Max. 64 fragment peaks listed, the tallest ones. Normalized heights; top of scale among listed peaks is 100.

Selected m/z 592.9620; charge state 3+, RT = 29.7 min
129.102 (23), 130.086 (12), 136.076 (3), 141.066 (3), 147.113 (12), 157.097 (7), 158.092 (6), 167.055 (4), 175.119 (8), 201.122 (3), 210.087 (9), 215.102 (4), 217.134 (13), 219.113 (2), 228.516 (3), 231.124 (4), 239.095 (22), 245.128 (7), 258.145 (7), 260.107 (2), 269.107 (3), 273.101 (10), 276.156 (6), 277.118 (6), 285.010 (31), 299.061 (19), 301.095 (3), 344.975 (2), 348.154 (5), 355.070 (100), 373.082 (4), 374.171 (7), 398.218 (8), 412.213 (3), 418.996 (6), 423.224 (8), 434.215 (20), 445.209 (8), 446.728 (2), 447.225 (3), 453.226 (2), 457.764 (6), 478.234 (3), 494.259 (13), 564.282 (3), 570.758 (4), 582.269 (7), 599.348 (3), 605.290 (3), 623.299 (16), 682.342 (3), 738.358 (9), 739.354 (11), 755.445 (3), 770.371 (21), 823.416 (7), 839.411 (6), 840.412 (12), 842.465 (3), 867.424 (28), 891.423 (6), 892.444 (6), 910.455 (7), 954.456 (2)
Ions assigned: 147.11 [y(1) +K]; 276.16 [y(2) +E]; 423.22 [y(3) +F]; 494.26 [y(4) +A]; 623.30 [y(5) +E]; 770.37 [y(6) +F]; 867.42 [y(7) +P]; 434.22 [y(7)^2]; 954.46 [y(8) +S]; 823.42 [b(8)]; 412.21 [b(8)^2]; 910.46 [b(9) +S]; 129.10 [y(1)-18]; 130.09 [y(1)-17]; 258.15 [y(2)-18]; 605.29 [y(5)-18]; 892.44 [b(9)-18]; 446.73 [b(9)-18^2]; 348.15 [internal FEA]; 374.17 [internal PFE]; 445.21 [internal PFEA]
Suggested sequence: IKHMQGGASPFEAFEK - very high
Elemental formula: C80H121N21O23S; Bonds covered: 8 of 15; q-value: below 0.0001; From protein: Signal peptide peptidase A (sppA, A0A0H3C8B4); Species: Caulobacter vibrioides; Stretches of unproven order: I1-A8

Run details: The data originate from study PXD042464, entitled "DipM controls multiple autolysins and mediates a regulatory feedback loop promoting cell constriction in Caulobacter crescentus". Taxon: Caulobacter vibrioides. Formaldehyde-crosslinked cells grown in M2G with xylose were lysed (French press, Triton X-100), anti-FLAG magnetic bead pull-down, on-bead trypsin digestion, C18 cleanup, LC-MS/MS on Q Exactive Plus. Protein digestion was performed with trypsin. Fragmentation by HCD; spectra measured on Q Exactive Plus.